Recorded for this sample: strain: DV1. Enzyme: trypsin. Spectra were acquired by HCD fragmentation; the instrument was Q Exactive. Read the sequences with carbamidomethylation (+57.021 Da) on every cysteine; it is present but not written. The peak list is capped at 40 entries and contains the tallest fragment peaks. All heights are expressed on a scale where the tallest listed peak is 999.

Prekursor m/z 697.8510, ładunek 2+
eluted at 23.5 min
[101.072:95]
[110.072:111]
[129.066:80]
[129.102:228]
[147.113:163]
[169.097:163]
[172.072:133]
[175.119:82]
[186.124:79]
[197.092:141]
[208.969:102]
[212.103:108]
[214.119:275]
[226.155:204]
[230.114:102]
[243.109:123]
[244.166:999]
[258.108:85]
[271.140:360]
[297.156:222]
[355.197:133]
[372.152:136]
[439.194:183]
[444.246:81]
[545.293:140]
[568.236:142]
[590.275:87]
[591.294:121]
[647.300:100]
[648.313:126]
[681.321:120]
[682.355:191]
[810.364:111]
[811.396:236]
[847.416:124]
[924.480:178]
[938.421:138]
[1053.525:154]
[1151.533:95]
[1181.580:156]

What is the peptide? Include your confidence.
* VNGAEIEHTAEPK | 0.99

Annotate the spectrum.
y(2) = 244.166; b(3) = 271.140; b(2) = 214.119; y(7) = 811.396; y(1)-18 = 129.102; y(2)-18 = 226.155; y(6) = 682.355; internal-EHTA = 439.194; y(8) = 924.480; y(1) = 147.113; y(11) = 1181.580; y(9) = 1053.525; b(2)-17 = 197.092; y(5) = 545.293; internal-NGAE = 372.152; internal-NG = 172.072; y(3)-18 = 355.197; y(12)(2+) = 648.313; internal-NGA = 243.109; y(11)(2+) = 591.294; imm(H) = 110.072; b(11) = 1151.533; internal-GA-28 = 101.072; internal-GAE = 258.108; y(4) = 444.246; internal-GA = 129.066; a(2) = 186.124

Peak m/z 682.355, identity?
The ion y(6) gives the peak at m/z 682.355; it corresponds to the last 6 residues (HTAEPK), charge 1+.

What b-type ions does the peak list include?
b2, b3 and b11.